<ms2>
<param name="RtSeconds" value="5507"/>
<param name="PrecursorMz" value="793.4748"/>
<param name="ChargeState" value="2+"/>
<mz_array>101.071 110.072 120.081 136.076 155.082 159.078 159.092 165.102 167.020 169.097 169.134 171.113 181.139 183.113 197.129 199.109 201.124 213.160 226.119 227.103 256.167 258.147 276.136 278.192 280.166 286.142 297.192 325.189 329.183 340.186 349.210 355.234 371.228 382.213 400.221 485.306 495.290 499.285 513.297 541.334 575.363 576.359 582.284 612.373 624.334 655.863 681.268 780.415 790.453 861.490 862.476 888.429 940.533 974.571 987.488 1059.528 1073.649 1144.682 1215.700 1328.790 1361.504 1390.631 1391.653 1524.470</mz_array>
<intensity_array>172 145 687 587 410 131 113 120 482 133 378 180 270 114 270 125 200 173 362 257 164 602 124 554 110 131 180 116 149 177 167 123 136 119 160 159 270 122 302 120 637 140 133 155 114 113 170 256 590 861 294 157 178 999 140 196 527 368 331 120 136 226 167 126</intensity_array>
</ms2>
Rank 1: TGVLAAVLASQPSIPR(+6)
P(correct): 0.99
Modifications: a heavy SILAC label on R16
Elemental formula: C64[13C]6H122N20O21
Error: +3.5 ppm
Intensity explained: 53%
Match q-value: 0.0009
Protein match: RalBP1-associated Eps domain-containing protein 1 (REPS1, Q96D71)
Taxon: Homo sapiens
Observed mass: 1584.935 Da
Order taken from the database: T1-G2, S10-Q11, P12-I14
Peak labels: 101.071 imm Q, 159.078 b2, 171.113 int(AV), 181.139 y1, 183.113 int(SI-H2O), 201.124 int(SI), 213.160 int(VL), 226.119 int(QP), 256.167 int(LAA), 258.147 b3, 278.192 y2, 355.234 int(VLAA), 371.228 b4, 400.221 int(LASQ), 485.306 a6, 495.290 b6-H2O, 513.297 b6, 575.363 y5, 612.373 b7, 790.453 y7, 861.490 y8, 974.571 y9, 1073.649 y10, 1144.682 y11, 1215.700 y12, 1328.790 y13

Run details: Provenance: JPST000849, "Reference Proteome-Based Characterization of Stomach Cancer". Organism(s): Homo sapiens. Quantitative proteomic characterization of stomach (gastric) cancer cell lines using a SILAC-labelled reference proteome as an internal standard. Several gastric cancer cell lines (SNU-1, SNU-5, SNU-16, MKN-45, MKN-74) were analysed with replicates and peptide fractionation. Sample details: strain: SNU-1; material: cells; health: stomach cancer; fraction: fraction 7. Digest: trypsin. Note that the data were acquired on Q Exactive with HCD fragmentation.